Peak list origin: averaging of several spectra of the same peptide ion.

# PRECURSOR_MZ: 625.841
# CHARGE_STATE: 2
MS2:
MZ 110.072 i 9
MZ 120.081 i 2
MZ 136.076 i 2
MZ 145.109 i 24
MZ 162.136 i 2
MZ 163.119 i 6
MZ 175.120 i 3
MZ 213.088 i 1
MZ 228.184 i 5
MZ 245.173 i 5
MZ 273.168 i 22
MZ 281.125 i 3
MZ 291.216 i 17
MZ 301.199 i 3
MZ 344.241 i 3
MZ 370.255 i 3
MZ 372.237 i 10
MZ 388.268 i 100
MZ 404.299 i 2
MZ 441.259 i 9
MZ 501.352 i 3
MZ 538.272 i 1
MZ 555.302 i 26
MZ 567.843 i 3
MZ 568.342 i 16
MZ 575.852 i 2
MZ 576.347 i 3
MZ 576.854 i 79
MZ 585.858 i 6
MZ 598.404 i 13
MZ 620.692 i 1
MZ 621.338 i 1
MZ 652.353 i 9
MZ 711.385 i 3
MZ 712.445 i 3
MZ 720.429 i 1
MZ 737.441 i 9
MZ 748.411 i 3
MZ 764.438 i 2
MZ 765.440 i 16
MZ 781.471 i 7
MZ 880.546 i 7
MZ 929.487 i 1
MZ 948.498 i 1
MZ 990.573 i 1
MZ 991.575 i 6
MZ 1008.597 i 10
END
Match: (itraq4)-QVS(ph)NPLPK(itraq4) - 0.99
Modified residues: an iTRAQ 4-plex tag on the N-terminus, phosphorylation on S3 and an iTRAQ 4-plex tag on K8
Elemental formula: C47[13C]6H92N13[15N]2O17P
Monoisotopic mass: 1249.6675 Da
Intensity explained: 76%
Bond coverage: 7 of 7
Protein: Huntingtin-interacting protein 1 (Hip1, Q8VD75)
Protein's organism: Mus musculus
Residues the ladder does not order: none
Labelled peaks: 291.22 y1; 388.27 y2; 501.35 y3; 598.40 y4; 712.45 y5; 273.17 b1; 372.24 b2; 370.26 y2-H2O; 781.47 y6-H3PO4; 880.55 y7-H3PO4; 441.26 b3-H3PO4; 555.30 b4-H3PO4; 652.35 b5-H3PO4; 765.44 b6-H3PO4; 245.17 a1; 344.24 a2; 576.85 precursor-H3PO4++; 145.11 cleaved tag

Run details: The sample analysed here came from Mus musculus. Fragmentation by HCD.